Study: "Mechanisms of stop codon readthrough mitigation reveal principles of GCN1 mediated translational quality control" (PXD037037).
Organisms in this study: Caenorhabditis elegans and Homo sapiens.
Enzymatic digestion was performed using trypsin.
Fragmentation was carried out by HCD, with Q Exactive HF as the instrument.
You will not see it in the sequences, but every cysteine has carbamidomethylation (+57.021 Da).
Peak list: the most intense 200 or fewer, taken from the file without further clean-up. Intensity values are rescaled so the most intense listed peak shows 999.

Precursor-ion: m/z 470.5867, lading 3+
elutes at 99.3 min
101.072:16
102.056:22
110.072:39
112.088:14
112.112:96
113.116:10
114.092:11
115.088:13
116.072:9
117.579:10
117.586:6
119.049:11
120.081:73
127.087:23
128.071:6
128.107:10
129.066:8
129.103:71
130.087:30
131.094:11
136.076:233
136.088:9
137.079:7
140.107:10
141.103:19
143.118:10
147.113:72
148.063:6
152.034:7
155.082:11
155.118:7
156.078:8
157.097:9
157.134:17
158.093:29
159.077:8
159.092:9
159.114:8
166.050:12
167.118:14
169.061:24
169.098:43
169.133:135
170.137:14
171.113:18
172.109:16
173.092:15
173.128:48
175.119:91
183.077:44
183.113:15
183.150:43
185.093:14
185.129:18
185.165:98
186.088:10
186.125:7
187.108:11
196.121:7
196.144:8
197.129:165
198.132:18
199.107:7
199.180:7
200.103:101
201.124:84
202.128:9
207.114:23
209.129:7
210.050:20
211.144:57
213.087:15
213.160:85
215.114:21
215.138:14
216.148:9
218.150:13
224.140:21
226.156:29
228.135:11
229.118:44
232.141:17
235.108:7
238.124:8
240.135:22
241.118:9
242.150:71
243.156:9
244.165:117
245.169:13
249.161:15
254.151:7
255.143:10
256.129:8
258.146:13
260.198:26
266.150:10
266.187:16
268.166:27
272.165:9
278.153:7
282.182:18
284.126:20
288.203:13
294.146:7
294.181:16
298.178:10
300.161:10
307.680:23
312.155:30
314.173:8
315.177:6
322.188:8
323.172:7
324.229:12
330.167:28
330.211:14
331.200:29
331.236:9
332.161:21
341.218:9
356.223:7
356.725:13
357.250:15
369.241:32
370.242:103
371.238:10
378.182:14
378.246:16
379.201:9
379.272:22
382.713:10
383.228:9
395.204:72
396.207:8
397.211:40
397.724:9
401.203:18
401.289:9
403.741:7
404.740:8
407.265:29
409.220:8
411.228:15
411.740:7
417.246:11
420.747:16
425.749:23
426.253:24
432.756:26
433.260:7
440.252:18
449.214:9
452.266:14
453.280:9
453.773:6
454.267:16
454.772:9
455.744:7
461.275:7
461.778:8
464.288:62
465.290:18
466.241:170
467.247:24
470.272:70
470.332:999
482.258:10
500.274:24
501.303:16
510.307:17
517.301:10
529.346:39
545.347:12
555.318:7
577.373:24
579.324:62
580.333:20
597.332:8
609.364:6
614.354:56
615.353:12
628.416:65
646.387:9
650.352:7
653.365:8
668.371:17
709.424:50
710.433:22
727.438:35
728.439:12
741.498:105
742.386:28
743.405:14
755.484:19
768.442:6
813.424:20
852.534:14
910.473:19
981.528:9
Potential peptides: {"VETVAPAYIAYGR": "99%"}
PTMs: none
Formula: C65H100N16O19
Calculated monoisotopic mass: 1408.7351 Da
Error: +2.3 ppm
Share of listed intensity explained: 21%
Bonds covered: 10 of 12
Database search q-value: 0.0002
Protein: K Homology domain-containing protein (CELE_E02D9.1, Q8MXD9)
Neutral mass: 1408.738 Da
Labelled peaks: 136.076 (Imm-Y), 466.241 (y4), 175.119 (y1), 201.124 (a2), 395.204 (y3), 579.324 (y5), 229.118 (b2), 312.155 (b3-H2O), 158.093 (y1-NH3), 742.386 (y6), 330.167 (b3), 268.166 (internal VAP), 500.274 (b5), 467.247 (y4 13C), 102.056 (Imm-E), 240.135 (internal APA), 215.114 (y2-NH3), 332.161 (internal PAY), 580.333 (y5 13C), 813.424 (y7), 910.473 (y8), 401.203 (internal ETVA), 232.141 (y2), 411.228 (b4-H2O), 112.088 (Imm-R-NH3), 378.182 (y3-NH3), 482.258 (b5-H2O), 449.214 (y4-NH3), 202.128 (a2 13C), 396.207 (y3 13C), 455.744 (y8 2+), 137.079 (Imm-Y 13C), 650.352 (b7-H2O)